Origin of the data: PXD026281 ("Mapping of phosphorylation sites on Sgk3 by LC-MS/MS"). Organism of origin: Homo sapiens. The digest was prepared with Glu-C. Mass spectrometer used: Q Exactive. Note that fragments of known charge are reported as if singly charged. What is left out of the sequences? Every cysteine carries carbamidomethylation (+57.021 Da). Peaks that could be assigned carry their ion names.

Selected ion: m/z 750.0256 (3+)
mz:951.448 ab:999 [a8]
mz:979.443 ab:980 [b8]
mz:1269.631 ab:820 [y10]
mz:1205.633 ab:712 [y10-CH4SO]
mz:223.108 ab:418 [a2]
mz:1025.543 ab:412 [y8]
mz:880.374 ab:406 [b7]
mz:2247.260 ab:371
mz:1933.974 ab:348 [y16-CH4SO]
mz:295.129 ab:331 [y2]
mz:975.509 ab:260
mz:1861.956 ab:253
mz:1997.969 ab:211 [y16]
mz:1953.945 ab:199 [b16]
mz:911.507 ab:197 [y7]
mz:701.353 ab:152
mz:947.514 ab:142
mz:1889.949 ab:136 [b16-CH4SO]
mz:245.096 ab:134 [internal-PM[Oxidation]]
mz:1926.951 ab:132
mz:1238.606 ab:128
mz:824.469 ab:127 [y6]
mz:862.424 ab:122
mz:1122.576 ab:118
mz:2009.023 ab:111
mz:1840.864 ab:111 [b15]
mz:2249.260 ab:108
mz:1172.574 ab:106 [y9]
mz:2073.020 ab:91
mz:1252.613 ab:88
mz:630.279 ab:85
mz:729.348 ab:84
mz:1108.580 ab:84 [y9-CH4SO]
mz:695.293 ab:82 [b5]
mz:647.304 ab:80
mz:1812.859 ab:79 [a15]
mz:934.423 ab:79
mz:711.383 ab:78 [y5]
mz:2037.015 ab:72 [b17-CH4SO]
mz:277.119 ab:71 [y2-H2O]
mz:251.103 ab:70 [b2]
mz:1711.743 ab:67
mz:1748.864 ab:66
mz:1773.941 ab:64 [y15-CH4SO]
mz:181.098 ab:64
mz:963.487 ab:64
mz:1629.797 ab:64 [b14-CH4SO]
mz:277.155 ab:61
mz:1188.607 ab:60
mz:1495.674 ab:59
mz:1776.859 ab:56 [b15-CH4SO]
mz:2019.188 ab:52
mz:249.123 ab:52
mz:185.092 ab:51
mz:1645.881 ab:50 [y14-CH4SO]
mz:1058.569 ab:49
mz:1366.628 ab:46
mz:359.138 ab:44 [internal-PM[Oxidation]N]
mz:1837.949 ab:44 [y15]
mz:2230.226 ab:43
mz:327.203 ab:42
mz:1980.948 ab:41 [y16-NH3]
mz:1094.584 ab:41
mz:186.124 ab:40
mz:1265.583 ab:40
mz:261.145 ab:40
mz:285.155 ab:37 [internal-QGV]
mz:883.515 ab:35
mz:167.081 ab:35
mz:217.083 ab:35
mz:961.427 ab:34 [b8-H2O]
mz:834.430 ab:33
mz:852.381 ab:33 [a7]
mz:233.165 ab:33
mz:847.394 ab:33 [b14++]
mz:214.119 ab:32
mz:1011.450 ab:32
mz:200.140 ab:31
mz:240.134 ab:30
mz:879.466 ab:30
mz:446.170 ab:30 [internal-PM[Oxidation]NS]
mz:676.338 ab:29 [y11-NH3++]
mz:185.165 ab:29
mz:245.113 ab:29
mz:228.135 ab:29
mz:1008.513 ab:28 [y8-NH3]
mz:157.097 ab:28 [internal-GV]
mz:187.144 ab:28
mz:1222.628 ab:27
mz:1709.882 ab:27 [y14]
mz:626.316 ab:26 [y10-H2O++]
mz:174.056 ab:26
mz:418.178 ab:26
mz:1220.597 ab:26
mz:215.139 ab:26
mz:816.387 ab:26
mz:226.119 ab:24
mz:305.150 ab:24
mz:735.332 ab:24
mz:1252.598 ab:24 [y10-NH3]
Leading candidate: SYCQRQGVPM[Oxidation]NSLRFLFE
Posterior probability: 99%
Monoisotopic mass: 2247.0565 Da | Mass error: -0.7 ppm | Share of listed intensity explained: 66% | Bond coverage: 14 of 17 | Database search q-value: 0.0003 | Source protein: Small ubiquitin-related modifier 1 (SUMO1, P63165) | Location: 50-67 | Organism: Homo sapiens